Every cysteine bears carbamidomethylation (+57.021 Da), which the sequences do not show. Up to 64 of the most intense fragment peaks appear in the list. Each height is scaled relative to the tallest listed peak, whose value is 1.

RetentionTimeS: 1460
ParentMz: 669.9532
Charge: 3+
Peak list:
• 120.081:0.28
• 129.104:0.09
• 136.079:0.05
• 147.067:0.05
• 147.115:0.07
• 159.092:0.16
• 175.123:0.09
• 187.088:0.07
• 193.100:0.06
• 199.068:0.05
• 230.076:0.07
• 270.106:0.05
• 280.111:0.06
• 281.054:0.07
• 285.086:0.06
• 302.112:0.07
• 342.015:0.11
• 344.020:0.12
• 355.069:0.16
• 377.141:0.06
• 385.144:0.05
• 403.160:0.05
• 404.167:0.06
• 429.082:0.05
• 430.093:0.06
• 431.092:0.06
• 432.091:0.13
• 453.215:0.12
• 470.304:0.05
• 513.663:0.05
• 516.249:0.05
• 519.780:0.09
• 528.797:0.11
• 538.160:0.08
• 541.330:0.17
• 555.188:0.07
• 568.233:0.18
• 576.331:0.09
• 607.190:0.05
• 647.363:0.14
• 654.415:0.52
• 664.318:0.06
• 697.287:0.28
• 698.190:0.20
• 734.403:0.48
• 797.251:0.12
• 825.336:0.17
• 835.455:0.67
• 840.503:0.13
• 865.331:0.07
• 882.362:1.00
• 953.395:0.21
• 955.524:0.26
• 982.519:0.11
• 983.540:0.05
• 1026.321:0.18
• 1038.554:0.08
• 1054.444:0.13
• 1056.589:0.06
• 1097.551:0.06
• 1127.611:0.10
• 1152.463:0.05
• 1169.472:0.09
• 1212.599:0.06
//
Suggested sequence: CFDDCVNDFTSANLTTK [0.99]
Mods: only the fixed ones
Chemical formula: C83H126N22O32S2
Calculated mass: 2006.8350 Da
Precursor error: +1.4 ppm
Matched intensity: 31%
Bond coverage: 10 of 16
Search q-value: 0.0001
Assignments: immonium F 120.081, y1-H2O+ 129.104, y1+ 147.115, a2+ 280.111, b4+ 538.160, y5+ 576.331, y6+ 647.363, b5+ 698.190, y7+ 734.403, b6+ 797.251, y8+ 835.455, y9+ 982.519, b8+ 1026.321, y10+ 1097.551
Probable co-eluting peptide: KVELALWDTAGQEDYDR, 3+, precursor 670.33. Ions: b5+ 541.330, y4+ 568.233, b6+ 654.415, y6+ 825.336, y7+ 882.362, y8+ 953.395, b8+ 955.524, y9+ 1054.444, b10+ 1127.611, y10+ 1169.472

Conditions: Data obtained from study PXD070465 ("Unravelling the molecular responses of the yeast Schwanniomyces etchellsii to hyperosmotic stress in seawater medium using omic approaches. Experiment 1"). The sample: organism: Schwanniomyces etchellsii; strain: CECT 11406; material: yeast cells. The proteins had been digested by trypsin. Instrument = TripleTOF 6600+.